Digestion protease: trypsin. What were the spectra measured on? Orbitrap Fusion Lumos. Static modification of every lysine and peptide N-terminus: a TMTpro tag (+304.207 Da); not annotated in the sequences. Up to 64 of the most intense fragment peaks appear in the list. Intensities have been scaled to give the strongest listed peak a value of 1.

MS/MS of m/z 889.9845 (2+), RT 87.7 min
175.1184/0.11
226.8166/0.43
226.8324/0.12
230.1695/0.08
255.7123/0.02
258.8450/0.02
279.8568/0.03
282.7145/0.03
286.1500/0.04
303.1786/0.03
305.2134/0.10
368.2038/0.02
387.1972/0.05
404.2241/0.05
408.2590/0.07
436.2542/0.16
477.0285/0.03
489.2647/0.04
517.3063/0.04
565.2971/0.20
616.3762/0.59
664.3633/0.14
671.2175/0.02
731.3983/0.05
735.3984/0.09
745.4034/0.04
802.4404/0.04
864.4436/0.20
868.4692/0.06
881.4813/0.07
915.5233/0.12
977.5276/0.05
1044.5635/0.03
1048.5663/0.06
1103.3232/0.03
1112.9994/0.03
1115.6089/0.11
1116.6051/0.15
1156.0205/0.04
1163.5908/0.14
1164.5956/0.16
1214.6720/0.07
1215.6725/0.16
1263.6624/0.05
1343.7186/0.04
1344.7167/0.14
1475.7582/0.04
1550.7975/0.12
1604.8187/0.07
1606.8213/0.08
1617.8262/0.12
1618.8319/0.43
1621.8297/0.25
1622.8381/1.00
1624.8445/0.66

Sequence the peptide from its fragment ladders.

Precursor (2+) at m/z 889.9845: neutral mass 1777.954 Da.

Here is the y series, read from the C-terminus and starting from water plus a proton (19.018):
y1 175.1184: +156.1006 = R
y2 303.1786: +128.0602 = Q
y3 404.2241: +101.0455 = T
y4 517.3063: +113.0822 = L/I
y5 616.3762: +99.0699 = V
y6 731.3983: +115.0221 = D
y7 802.4404: +71.0421 = A
y8 915.5233: +113.0829 = L/I
y9 1044.5635: +129.0402 = E
y10 1115.6089: +71.0454 = A
y11 1214.6720: +99.0631 = V
y12 1343.7186: +129.0466 = E
Gap from the last y ion to MH+: 435.24 = M with the terminal +304.21

b series (read from the N-terminus; start 1.007, a proton):
b1 436.2542: +435.2469 = M with the terminal +304.21
b2 565.2971: +129.0429 = E
b3 664.3633: +99.0662 = V
b4 735.3984: +71.0351 = A
b5 864.4436: +129.0452 = E
b6 977.5276: +113.0840 = L/I
b7 1048.5663: +71.0387 = A
b8 1163.5908: +115.0245 = D

The spectrum is assigned to MEVAELADVLTQR, calculated mass 1777.957 Da. Note that the steps do not separate L from I.

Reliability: very high
Ion assignments:
m/z 175.1184: y1
m/z 286.1500: y2-NH3
m/z 303.1786: y2
m/z 305.2134: tag ion
m/z 387.1972: y3-NH3
m/z 404.2241: y3
m/z 408.2590: a1
m/z 436.2542: b1
m/z 517.3063: y4
m/z 565.2971: b2
m/z 616.3762: y5
m/z 664.3633: b3
m/z 731.3983: y6
m/z 735.3984: b4
m/z 802.4404: y7
m/z 864.4436: b5
m/z 915.5233: y8
m/z 977.5276: b6
m/z 1044.5635: y9
m/z 1048.5663: b7
m/z 1115.6089: y10
m/z 1116.6051: y10 isotope
m/z 1163.5908: b8
m/z 1164.5956: b8 isotope
m/z 1214.6720: y11
m/z 1343.7186: y12